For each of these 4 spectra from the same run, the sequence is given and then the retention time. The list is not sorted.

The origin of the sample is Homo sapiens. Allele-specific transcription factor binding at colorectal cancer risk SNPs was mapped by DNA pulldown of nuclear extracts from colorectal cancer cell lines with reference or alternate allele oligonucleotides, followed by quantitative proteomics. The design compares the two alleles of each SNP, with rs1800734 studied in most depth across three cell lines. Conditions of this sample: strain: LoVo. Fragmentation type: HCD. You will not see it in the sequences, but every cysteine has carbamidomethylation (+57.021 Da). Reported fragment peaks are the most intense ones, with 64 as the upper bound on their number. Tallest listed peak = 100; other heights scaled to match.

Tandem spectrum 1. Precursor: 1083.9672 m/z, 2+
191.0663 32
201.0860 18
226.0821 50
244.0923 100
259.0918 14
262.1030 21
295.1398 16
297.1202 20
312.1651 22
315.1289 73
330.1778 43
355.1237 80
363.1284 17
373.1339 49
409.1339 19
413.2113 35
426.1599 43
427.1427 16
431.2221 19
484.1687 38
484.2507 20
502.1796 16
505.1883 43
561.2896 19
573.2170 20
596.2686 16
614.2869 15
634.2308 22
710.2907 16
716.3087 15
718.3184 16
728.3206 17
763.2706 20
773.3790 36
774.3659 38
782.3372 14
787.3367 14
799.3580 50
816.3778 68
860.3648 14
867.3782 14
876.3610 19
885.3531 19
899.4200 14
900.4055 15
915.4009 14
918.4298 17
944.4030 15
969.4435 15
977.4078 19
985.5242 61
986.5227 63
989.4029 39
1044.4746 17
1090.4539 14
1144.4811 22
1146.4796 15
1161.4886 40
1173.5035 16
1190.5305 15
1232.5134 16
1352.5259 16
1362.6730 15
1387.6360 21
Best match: (carb)-ASKTAENATSGETLEENEAGD - 98%
Peak assignments:
y(3)-H2O	244.0923
internal AEN	315.1289
b(8)	816.3778
b(8)-NH3	799.3580
y(4)-H2O	373.1339
y(5)	505.1883
b(3)	330.1778
b(4)-H2O	413.2113
y(2)	191.0663
b(3)-H2O	312.1651
y(6)	634.2308
y(3)	262.1030
b(14)-NH3	1387.6360
internal AEN-H2O	297.1202
b(5)-H2O	484.2507
y(7)	763.2706
b(4)	431.2221
y(8)	876.3610
y(9)	977.4078
internal AE	201.0860
b(11)-NH3	1044.4746
b(7)-NH3	728.3206
internal EENE	502.1796
b(12)-NH3	1173.5035
b(12)	1190.5305
b(6)-NH3	614.2869
b(9)-NH3	900.4055
b(18)-H2O²⁺	944.4030
b(9)-H2O	899.4200
internal EE	259.0918
Recorded at 30.2 min

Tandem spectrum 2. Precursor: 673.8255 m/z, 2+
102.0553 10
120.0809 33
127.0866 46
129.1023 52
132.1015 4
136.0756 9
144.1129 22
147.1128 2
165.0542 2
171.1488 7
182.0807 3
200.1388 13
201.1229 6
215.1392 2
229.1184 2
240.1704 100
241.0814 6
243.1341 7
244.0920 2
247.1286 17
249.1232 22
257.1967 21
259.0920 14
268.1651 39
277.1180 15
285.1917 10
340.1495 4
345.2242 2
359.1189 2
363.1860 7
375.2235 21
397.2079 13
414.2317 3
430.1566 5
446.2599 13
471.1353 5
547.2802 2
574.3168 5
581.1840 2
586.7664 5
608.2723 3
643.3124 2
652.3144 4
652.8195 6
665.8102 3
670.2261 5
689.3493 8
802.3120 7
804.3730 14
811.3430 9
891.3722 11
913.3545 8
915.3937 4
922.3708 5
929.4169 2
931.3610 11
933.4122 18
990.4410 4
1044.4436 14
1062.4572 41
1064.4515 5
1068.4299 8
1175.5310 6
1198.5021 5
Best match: (carb)-KLEEDDQAKDI - 95%
Peak assignments:
y(9)	1062.4572
b(2)-NH3	268.1651
a(1)	144.1129
a(2)	257.1967
y(3)	375.2235
y(8)	933.4122
y(2)	247.1286
y(9)-H2O	1044.4436
y(7)	804.3730
b(3)-NH3	397.2079
y(4)	446.2599
b(2)	285.1917
immonium E	102.0553
y(6)	689.3493
y(10)	1175.5310
y(5)	574.3168
internal DDQA	430.1566
y(8)-H2O	915.3937
y(1)	132.1015
b(10)²⁺	608.2723
b(3)	414.2317
y(2)-H2O	229.1184
internal DDQ	359.1189
Recorded at 24.7 min

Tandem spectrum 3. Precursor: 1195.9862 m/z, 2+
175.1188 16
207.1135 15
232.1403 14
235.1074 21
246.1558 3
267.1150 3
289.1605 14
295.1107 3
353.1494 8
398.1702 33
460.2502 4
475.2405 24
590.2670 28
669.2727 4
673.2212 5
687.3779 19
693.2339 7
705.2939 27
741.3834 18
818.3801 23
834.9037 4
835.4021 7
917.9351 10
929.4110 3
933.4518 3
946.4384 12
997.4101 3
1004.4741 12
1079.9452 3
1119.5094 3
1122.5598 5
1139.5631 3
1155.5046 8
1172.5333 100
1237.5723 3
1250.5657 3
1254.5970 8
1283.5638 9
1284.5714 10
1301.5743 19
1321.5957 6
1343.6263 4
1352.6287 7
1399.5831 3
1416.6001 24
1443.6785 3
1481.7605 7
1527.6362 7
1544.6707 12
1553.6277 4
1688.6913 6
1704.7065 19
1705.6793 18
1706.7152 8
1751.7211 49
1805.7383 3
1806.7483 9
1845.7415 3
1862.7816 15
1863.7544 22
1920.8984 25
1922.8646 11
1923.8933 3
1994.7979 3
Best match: SFYMGTCQDEPEQLDDWNR - 99%
Peak assignments:
y(9)	1172.5333
b(3)	398.1702
y(4)	590.2670
y(5)	705.2939
y(11)	1416.6001
y(3)	475.2405
y(6)	818.3801
b(2)	235.1074
y(10)	1301.5743
y(1)	175.1188
a(2)	207.1135
y(2)	289.1605
y(7)	946.4384
y(12)	1544.6707
y(10)-H2O+i	1284.5714
y(10)-H2O	1283.5638
y(9)-NH3	1155.5046
y(12)-NH3	1527.6362
b(6)-H2O	669.2727
internal YM-CO	267.1150
y(7)-NH3	929.4110
y(16)²⁺	997.4101
internal YM	295.1107
y(15)-NH3	1845.7415
y(11)-NH3	1399.5831
y(14)	1805.7383
Recorded at 109.2 min

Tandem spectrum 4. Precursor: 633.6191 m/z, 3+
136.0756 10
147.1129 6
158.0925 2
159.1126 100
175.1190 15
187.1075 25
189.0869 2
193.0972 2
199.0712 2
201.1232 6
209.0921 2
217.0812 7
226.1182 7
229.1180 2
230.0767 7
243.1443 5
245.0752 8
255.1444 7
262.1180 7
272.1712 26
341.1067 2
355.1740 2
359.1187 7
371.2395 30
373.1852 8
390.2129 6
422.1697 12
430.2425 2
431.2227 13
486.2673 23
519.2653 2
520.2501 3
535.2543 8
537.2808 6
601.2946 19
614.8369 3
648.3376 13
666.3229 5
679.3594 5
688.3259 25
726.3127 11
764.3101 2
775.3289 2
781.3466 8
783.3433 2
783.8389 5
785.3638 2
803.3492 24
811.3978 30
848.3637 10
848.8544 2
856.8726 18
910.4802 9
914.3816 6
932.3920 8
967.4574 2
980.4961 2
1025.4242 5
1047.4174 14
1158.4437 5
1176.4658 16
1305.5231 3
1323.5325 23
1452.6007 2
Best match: SVFNKFEDEDSDDVPR - 99%
Peak assignments:
a(2)	159.1126
y(3)	371.2395
y(2)	272.1712
y(6)	688.3259
b(2)	187.1075
y(7)	803.3492
y(11)	1323.5325
y(4)	486.2673
y(5)	601.2946
y(14)²⁺	856.8726
y(10)	1176.4658
y(1)	175.1190
y(9)	1047.4174
y(12)²⁺	726.3127
y(14)-NH3²⁺	848.3637
internal ED	245.0752
y(8)	932.3920
y(2)-NH3	255.1444
internal FN	262.1180
internal ED-CO	217.0812
internal FNKF	537.2808
internal FNK	390.2129
y(8)-H2O	914.3816
y(10)-H2O	1158.4437
internal NK	243.1443
y(11)-H2O	1305.5231
y(1)-NH3	158.0925
b(8)	967.4574
y(13)²⁺	783.3433
Recorded at 56.5 min